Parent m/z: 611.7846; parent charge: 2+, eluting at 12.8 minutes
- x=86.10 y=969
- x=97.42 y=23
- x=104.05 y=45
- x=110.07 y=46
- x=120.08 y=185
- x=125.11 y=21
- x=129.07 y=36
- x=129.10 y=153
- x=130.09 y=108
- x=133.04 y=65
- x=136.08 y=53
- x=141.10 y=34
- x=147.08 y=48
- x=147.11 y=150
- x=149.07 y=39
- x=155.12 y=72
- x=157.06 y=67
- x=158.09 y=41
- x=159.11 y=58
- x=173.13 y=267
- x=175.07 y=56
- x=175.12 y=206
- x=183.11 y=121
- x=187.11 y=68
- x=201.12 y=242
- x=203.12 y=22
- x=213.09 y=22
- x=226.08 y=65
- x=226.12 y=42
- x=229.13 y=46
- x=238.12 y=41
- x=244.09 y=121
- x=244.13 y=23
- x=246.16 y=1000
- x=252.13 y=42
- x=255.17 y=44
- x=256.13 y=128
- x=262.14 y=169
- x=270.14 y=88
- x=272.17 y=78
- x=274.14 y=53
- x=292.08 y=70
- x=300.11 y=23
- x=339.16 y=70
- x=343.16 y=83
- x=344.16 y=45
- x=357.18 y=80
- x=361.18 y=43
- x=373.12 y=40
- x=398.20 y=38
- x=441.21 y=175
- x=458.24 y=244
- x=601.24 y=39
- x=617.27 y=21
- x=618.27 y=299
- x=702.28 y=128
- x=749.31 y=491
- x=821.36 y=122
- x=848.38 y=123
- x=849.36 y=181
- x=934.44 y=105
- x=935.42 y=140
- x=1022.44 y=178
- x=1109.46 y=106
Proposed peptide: LSSSVMC[Carbamidomethyl]PDAR
Posterior probability: 0.99
Alternatives: n/a
Modified residues: carbamidomethylation on C7
Share of listed intensity explained: 70%
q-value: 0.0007
Protein match: Progranulin (GRN, P28799)
Residues: 202-212
Measured neutral mass: 1221.555 Da
Assignments: 86.10 [imm. L/I] | 104.05 [imm. M] | 133.04 [imm. C(cam)] | 147.08 [SS-CO internal] | 157.06 [SS-H2O internal] | 158.09 [y1-NH3] | 159.11 [SV-CO internal] | 173.13 [a2] | 175.07 [SS internal] | 175.12 [y1] | 183.11 [b2-H2O] | 187.11 [SV internal] | 201.12 [b2] | 213.09 [PD internal] | 229.13 [y2-NH3] | 246.16 [y2] | 256.13 [SSV-H2O internal] | 270.14 [b3-H2O] | 274.14 [SSV internal] | 292.08 [MC[Carbamidomethyl] internal] | 344.16 [y3-NH3] | 357.18 [b4-H2O] | 373.12 [C[Carbamidomethyl]PD internal] | 441.21 [y4-NH3] | 458.24 [y4] | 601.24 [y5-NH3] | 618.27 [y5] | 749.31 [y6] | 848.38 [y7] | 935.42 [y8] | 1022.44 [y9] | 1109.46 [y10]

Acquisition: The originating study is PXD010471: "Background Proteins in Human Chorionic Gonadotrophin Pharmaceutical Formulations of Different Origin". Organism of origin: Homo sapiens. The study surveys proteins other than human chorionic gonadotrophin in commercial hCG pharmaceutical formulations. Several batches of urine-derived products and one recombinant product were digested and analysed by shotgun proteomics to identify contaminating urinary proteins. The proteins were cleaved with trypsin. The peptide ions were fragmented by HCD; the mass spectrometer was Q Exactive.